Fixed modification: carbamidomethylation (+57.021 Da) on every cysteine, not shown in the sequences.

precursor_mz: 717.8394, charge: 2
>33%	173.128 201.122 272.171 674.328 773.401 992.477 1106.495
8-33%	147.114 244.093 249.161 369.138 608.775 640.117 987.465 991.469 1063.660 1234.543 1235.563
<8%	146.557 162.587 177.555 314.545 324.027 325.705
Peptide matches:
1. TVQDSMVCLEPR: very high
Mods: only the fixed ones; Chemical formula: C58H99N17O21S2; Monoisotopic mass: 1433.6643 Da; Mass error: -0.0 ppm; Protein: Kynureninase (kynu-1, Q18026); Residues: 195-206
Annotated peaks: 173.128 -> a2; 272.171 -> y2; 1106.495 -> y9; 674.328 -> y5; 201.122 -> b2; 773.401 -> y6; 1234.543 -> y10; 991.469 -> y8; 608.775 -> y10-18^2; 244.093 -> int QD

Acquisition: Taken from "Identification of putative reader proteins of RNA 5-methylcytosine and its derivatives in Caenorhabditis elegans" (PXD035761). Sample: Caenorhabditis elegans. Digestion enzyme: trypsin. Measurements were performed with Q Exactive as the instrument. The peak lists were processed by MaxQuant, which moves fragments of known charge to their 1+ m/z.